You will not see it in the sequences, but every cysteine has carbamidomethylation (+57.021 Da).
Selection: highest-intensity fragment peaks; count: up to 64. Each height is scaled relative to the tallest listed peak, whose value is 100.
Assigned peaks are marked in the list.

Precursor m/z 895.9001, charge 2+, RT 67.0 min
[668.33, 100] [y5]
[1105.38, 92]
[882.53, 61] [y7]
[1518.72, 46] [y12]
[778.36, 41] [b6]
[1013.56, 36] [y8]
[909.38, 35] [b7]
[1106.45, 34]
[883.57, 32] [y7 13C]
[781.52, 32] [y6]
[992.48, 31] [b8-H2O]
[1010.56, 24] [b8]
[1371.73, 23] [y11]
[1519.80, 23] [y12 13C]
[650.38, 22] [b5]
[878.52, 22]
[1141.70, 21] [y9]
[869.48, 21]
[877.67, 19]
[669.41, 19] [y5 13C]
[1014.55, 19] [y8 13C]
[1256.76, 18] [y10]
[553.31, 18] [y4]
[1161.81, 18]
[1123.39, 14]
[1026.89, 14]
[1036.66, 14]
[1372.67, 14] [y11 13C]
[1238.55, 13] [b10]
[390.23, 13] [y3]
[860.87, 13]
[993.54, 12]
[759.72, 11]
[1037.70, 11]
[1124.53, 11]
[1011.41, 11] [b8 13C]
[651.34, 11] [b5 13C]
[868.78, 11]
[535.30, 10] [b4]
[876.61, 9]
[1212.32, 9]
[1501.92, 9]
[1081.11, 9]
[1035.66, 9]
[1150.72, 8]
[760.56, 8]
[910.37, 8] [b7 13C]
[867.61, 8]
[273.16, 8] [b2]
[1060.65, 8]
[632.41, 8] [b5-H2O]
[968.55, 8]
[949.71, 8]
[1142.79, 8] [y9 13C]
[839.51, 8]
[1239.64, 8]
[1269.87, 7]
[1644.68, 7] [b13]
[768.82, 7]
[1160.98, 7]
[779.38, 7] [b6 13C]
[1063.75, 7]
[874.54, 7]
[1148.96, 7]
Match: [Delta:H(2)C(2)]-VFFDDQMTIDYNEK
Confidence in the match: probable, 85%
Not ruled out: anything else - outside chance, 15%
Mods: an acetaldehyde adduct on the N-terminus; Backbone bonds with an ion: 11 of 13; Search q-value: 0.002; Organism: Bacillus subtilis

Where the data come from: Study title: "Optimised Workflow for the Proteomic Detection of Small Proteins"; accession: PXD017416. This one is from Bacillus subtilis subsp. subtilis str. 168. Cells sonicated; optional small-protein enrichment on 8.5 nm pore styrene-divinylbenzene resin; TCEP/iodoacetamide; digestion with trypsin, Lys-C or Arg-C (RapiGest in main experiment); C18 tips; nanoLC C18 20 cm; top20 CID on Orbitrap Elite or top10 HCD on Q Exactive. Sample details: strain: 168 trp+; material: cells (intracellular proteins); extract: Lys-C digest; method: LTQ Orbitrap Elite, CID. The protein sample was treated with trypsin for digestion. The experiment used CID for fragmentation. Fragment masses are of low resolution, good to about 0.5 m/z.